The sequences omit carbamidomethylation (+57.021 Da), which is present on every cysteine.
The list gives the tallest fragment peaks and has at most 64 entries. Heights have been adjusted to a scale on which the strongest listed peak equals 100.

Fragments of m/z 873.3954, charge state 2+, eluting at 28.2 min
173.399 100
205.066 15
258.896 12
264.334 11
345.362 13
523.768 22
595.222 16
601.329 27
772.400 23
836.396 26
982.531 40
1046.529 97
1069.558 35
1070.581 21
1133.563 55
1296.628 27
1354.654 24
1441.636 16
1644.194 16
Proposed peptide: GM[Oxidation]TSGYSPIGAM[Oxidation]LASDR
Match probability: 0.90
Modifications: oxidation on M2 and oxidation on M12 | Calculated monoisotopic mass: 1744.7760 Da | Share of listed intensity explained: 60% | Protein match: L-lysine--8-amino-7-oxononanoate transaminase (bioK1, A0A0D8FYE0) | Residues: 284-300 | Protein's organism: Ferrimicrobium acidiphilum | Precursor neutral mass: 1744.776 Da
Marked peaks:
  1046.53 y10
  1133.56 y11
  982.53 y10-CH4SO
  1069.56 y11-CH4SO
  1296.63 y12
  836.40 y8
  772.40 y8-CH4SO
  523.77 y10²⁺
  595.22 b6-H2O
  205.07 b2

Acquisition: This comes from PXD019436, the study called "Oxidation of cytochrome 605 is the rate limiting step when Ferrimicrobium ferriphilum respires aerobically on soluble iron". The sample originates from Ferrimicrobium acidiphilum DSM 19497. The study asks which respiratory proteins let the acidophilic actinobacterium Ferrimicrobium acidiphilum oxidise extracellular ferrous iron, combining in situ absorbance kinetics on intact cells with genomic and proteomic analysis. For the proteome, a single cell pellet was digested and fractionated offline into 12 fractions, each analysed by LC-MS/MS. Experimental condition: run type: fraction series; strain: DSM 19497; material: cells; fraction: basic reverse phase fraction 11. The enzyme used for digestion was trypsin. The measurements used Orbitrap Fusion as the mass spectrometer and HCD for fragmentation.